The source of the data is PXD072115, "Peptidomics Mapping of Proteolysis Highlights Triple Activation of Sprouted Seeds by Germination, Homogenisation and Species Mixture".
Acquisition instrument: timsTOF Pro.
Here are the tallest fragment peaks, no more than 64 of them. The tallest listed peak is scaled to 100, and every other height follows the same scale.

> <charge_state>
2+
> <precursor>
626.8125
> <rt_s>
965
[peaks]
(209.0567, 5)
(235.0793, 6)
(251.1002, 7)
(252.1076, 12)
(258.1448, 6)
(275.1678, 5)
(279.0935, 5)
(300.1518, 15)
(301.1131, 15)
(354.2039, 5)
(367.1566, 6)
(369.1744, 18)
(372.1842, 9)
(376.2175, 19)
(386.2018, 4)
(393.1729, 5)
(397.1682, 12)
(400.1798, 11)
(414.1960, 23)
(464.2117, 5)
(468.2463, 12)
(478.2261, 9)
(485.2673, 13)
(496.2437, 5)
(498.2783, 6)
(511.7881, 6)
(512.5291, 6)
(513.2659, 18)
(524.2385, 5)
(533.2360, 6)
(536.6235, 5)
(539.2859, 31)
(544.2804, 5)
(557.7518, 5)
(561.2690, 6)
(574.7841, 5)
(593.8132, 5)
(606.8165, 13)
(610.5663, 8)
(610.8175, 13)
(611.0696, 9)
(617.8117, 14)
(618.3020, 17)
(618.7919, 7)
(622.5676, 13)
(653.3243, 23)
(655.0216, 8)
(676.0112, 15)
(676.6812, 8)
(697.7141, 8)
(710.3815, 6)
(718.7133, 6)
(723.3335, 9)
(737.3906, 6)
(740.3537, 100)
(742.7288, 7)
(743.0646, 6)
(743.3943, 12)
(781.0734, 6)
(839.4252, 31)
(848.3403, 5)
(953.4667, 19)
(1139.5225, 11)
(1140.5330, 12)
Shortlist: {"IGENVSNYTQK": 0.99}
Modifications: none; Monoisotopic mass: 1251.6095 Da; Share of listed intensity explained: 60%; Bond coverage: 8 of 10; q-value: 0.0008; Source protein: Seed biotin-containing protein SBP65 (LOC101504303, A0A1S2XET4); Organism: Cicer arietinum; Neutral mass: 1251.610 Da; Peptide ends: one end was not made by the enzyme
Peak labels: 258.14: y2-NH3; 275.17: y2; 300.15: b3; 301.11: GEN internal; 376.22: y3; 386.20: a4; 393.17: YTQ internal; 397.17: b4-NH3; 400.18: GENV internal; 414.20: b4; 464.21: VSNY internal; 485.27: a5; 496.24: b5-NH3; 513.27: b5; 533.24: y9-NH3++; 539.29: y4; 561.27: y10-H2O++; 617.81: prec-H2O++; 618.30: prec-NH3++; 653.32: y5; 723.33: y6-NH3; 740.35: y6; 839.43: y7; 953.47: y8; 1139.52: y10; 1140.53: y10 isotope